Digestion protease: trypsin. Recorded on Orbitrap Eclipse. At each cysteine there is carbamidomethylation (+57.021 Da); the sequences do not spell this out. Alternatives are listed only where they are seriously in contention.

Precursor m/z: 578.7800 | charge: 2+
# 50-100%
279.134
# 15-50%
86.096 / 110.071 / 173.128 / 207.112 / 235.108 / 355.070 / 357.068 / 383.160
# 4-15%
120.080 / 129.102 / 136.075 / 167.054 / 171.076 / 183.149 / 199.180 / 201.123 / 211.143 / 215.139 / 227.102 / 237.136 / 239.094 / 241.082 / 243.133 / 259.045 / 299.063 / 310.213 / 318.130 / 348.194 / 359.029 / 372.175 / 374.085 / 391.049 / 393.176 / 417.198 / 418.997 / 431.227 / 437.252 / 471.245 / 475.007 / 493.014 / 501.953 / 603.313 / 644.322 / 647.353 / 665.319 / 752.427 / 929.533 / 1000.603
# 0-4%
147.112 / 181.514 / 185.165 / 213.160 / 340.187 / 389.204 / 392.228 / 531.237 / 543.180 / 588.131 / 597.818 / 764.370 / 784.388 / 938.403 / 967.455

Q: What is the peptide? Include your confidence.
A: SFITTDVNPY
Reliability: high, 98%
Could also be: none in contention

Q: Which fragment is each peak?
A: y2 = 279.134, a2 = 207.112, b2 = 235.108, immonium L/I = 86.096, immonium F = 120.080, immonium Y = 136.075, b3 = 348.194, y3 = 393.176, int TTDV = 417.198, b4-H2O = 431.227, b6 = 665.319, int TTD = 318.130, b7 = 764.370

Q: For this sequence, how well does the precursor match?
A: Expected m/z 578.7797; deviation +0.6 ppm.

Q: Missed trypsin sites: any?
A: None present.

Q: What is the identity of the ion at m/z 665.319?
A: The peak at m/z 665.319 is assigned to b6, which represents the first 6 residues (SFITTD), charge 1+.